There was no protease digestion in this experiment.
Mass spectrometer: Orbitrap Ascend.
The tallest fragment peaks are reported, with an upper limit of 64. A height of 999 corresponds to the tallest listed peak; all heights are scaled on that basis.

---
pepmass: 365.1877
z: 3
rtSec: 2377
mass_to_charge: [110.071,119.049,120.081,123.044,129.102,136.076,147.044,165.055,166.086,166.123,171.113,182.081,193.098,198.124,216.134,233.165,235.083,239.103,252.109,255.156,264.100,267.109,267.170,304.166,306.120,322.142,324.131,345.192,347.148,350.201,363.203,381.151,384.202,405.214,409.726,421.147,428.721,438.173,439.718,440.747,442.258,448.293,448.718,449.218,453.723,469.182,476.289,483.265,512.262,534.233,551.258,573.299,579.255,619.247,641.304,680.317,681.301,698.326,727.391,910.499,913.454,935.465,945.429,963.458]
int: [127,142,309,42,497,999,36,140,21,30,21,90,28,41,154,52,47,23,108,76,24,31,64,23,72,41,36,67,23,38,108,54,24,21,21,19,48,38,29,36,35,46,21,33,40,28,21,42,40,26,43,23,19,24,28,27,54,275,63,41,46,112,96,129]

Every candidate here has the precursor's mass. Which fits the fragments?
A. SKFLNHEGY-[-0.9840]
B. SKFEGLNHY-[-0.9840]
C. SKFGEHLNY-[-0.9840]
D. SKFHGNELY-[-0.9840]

The answer is A, SKFLNHEGY-[-0.9840]. b and y ions matched: 7 for A, 4 for B, 4 for C and 4 for D.

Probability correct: 95%
Ions assigned:
* 439.72 = y7^2+
* 216.13 = b2
* 363.20 = b3
* 476.29 = b4
* 727.39 = b6
* 428.72 = b7^2+
* 913.45 = b8
* 198.12 = b2-H2O
* 345.19 = b3-H2O
* 573.30 = b5-NH3
* 448.72 = b8-NH3^2+
* 448.29 = a4
* 252.11 = NH internal
* 267.11 = HE internal
* 306.12 = HEG-H2O internal
* 324.13 = HEG internal
* 381.15 = NHE internal
* 438.17 = NHEG internal
* 512.26 = FLNH internal
* 110.07 = imm. H
* 120.08 = imm. F
* 136.08 = imm. Y